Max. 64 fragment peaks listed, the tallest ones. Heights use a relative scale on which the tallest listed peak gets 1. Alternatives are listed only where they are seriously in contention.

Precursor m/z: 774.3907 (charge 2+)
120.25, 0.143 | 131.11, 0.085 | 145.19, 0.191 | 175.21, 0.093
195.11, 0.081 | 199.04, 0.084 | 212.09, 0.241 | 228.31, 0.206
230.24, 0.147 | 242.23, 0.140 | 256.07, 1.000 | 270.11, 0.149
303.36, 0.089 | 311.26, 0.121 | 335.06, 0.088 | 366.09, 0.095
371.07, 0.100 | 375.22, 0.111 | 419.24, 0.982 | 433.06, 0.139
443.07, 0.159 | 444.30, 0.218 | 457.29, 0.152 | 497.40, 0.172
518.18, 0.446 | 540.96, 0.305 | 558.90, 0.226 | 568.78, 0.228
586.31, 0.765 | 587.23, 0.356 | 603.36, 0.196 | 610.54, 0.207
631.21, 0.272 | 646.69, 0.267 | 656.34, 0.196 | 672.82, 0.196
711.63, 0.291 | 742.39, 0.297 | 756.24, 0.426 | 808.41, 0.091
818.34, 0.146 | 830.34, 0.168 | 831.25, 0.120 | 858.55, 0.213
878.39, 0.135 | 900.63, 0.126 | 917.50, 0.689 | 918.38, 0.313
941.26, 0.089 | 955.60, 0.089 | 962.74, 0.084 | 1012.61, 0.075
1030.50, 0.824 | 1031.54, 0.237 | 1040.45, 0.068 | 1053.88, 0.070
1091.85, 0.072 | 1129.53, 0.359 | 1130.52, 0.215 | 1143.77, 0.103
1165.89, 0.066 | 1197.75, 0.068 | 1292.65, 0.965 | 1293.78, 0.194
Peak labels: 175.21 (y1), 586.31 (y5), 830.34 (y7), 917.50 (y8), 1030.50 (y9), 1129.53 (y10), 1292.65 (y11), 256.07 (b2), 419.24 (b3), 518.18 (b4), 631.21 (b5), 1012.61 (y9-H2O), 603.36 (a5), 587.23 (y5 M+1), 918.38 (y8 M+1), 1031.54 (y9 M+1), 1130.52 (y10 M+1), 1293.78 (y11 M+1)
Sequences that fit:
1. [Delta:H(2)C(2)]-TQYVISEDPKADR, 85%
2. other, 15%
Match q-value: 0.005
From protein: Vitellogenin 2 (vtg2, Q1MTC4)
Position in protein: 164-176
Species: Danio rerio

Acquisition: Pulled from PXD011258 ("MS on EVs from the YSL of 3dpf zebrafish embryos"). Taxon: Danio rerio. Recorded for this sample: material: extracellular vesicles. Digestion protease: trypsin. Run on LTQ Orbitrap, fragmented with HCD. Fragment masses are of low resolution, good to about 0.5 m/z.